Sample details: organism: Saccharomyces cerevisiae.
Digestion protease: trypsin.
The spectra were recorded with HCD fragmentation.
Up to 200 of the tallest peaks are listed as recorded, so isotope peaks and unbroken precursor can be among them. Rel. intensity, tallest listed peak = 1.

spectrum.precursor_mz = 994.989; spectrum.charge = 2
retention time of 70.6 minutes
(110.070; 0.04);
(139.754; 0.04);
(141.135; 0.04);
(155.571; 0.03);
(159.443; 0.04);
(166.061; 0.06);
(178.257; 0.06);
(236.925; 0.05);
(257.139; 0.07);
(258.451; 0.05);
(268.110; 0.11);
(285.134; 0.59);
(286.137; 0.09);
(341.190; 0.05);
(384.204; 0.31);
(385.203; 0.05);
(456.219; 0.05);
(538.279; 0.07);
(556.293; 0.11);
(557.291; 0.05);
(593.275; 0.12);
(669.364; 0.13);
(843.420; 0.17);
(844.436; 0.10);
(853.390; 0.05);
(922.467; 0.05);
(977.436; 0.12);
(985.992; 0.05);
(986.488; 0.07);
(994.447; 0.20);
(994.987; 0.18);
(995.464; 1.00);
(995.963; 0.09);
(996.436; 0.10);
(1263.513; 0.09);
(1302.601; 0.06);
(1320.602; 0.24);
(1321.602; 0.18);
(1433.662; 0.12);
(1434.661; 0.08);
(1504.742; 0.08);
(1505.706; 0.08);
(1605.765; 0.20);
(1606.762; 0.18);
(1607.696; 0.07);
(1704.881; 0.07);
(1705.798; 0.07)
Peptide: FHVTALGGTFDHIHDGHK (almost certain, 99%)
Chemical formula: C90H129N27O25; Intensity explained: 57%; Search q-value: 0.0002; Neutral mass: 1987.963 Da
Annotated peaks:
110.070: immonium H
257.139: a2
285.134: b2
286.137: b2+i
341.190: y3
384.204: b3
456.219: y4
538.279: b5-H2O
556.293: b5
557.291: b5+i
593.275: y5
669.364: b6
843.420: y7
853.390: b16^2
985.992: parent-H2O^2
986.488: parent-NH3^2
994.987: parent^2
1302.601: y12-H2O
1320.602: y12
1321.602: y12+i
1433.662: y13
1434.661: y13+i
1504.742: y14
1605.765: y15
1606.762: y15+i
1705.798: b16